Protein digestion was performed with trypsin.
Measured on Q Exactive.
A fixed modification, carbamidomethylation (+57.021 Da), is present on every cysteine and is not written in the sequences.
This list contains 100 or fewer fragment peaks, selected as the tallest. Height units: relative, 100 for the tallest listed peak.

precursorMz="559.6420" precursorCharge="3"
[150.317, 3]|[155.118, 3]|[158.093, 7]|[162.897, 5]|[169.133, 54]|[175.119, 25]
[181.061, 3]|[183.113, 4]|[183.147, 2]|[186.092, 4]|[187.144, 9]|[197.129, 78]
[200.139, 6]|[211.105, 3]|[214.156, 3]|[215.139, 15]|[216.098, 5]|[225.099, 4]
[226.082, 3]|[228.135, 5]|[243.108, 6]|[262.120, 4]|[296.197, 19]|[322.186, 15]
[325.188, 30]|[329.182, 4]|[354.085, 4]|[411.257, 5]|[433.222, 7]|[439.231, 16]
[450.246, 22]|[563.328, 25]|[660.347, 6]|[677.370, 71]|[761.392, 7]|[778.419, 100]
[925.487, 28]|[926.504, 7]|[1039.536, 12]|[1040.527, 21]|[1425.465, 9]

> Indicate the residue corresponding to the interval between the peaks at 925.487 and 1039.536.
The distance between the peaks is 114.049, which fits the residue mass of asparagine (N), 114.043.

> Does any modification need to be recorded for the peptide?
The answer is no.

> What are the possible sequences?
* ITVPVQNFTNLQFR | high

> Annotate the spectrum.
175.119 y1, 322.186 y2, 450.246 y3, 563.328 y4, 677.370 y5, 778.419 y6, 925.487 y7, 1039.536 y8, 215.139 b2, 411.257 b4, 158.093 y1-17, 433.222 y3-17, 660.347 y5-17, 761.392 y6-17, 197.129 b2-18, 296.197 b3-18, 187.144 a2, 200.139 internal VQ-28, 216.098 internal TN, 228.135 internal VQ, 243.108 internal QN, 262.120 internal NF, 325.188 internal PVQ, 329.182 internal TNL, 439.231 internal PVQN

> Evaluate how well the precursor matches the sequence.
Against the calculated m/z of 559.6421, the error is -0.2 ppm.

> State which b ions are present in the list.
b2 and b4.

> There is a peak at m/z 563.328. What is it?
m/z 563.328 is y4: the last 4 residues (LQFR), charge 1+.